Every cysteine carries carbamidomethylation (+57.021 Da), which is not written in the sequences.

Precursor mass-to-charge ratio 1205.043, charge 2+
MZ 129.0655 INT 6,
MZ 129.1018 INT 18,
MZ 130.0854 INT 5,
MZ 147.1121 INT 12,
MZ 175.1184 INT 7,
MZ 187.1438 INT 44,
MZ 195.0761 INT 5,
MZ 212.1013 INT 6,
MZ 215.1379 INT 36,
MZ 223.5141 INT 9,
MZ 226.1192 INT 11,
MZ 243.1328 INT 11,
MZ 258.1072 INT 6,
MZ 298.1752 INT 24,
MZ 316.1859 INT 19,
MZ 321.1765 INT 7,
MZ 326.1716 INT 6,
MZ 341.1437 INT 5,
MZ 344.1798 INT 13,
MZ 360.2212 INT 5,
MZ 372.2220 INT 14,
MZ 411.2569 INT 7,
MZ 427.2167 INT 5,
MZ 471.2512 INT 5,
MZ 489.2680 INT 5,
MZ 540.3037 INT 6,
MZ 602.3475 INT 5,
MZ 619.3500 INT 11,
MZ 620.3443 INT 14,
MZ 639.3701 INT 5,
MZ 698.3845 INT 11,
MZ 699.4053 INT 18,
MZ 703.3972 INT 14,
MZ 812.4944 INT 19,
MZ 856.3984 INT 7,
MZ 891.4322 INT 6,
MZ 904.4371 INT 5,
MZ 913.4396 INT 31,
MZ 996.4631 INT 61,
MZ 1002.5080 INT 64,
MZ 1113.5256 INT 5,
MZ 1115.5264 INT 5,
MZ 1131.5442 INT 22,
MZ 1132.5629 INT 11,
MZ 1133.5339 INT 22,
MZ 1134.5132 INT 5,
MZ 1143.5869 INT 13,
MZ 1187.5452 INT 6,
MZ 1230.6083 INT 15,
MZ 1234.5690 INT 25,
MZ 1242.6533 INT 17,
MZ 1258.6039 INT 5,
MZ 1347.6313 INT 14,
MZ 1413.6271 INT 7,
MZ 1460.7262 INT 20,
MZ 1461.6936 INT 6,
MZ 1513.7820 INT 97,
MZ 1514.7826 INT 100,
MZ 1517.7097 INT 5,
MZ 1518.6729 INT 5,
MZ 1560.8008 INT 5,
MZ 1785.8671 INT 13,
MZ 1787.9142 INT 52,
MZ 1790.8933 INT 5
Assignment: GAESSGDMDVLLTHPNFTSESSK, probability 90%
PTMs: none; Matched intensity: 19%; Cleavages seen: 9 of 22; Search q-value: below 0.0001; From protein: DNA polymerase beta (Polb, Q8K409); Taxon: Mus musculus; Order not fixed by the main ion series: G1-A2, S4-V10, P15-E20
Assignments: b2 (129.07) | y1-H2O (129.10) | y1-NH3 (130.09) | y1 (147.11) | b3 (258.11) | y3 (321.18) | y9 (996.46) | y10 (1133.53) | y11 (1234.57) | y12 (1347.63) | b14 (1413.63) | y13 (1460.73)

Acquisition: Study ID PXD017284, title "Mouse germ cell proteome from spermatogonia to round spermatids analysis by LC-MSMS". The sample originates from Mus musculus. Experimental condition: material: male germ cells; time: round spermatids; fraction: fraction 1. Digestion: trypsin. Note that the data were acquired on Q Exactive HF with HCD fragmentation.